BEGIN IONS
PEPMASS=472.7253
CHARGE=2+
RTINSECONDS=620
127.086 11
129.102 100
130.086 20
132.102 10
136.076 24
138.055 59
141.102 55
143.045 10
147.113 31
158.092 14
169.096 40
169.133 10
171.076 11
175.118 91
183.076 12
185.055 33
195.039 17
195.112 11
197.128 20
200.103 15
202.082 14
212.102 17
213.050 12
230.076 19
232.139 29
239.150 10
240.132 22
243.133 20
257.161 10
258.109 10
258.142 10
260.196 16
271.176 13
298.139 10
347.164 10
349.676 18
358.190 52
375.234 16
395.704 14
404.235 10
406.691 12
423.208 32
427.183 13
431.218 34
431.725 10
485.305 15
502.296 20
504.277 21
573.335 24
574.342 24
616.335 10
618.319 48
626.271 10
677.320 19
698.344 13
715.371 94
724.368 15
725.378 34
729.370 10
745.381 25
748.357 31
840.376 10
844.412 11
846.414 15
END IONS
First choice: DNPNESLR
Match confidence: 0.99
PTMs: none | Monoisotopic mass: 943.4359 Da | Precursor mass error: +0.1 ppm | Bond coverage: 5 of 7 | Measured neutral mass: 943.436 Da | Residues whose order the peaks leave open: D1-N2, S6-L7
Fragment assignments: y1 +R = 175.118; y3 +SL = 375.234; y4 +E = 504.277; y5 +N = 618.319; y6 +P = 715.371; y6^2 = 358.190; b2 +DN = 230.076; y1-NH3 = 158.092; y2-NH3 = 271.176; y6-NH3 = 698.344; y6-NH3^2 = 349.676; b2-NH3 = 213.050; a2 = 202.082

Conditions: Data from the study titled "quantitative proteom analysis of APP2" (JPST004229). Sample origin: Arabidopsis thaliana. Digested with trypsin. How were the spectra acquired? On Orbitrap Exploris 480, using HCD.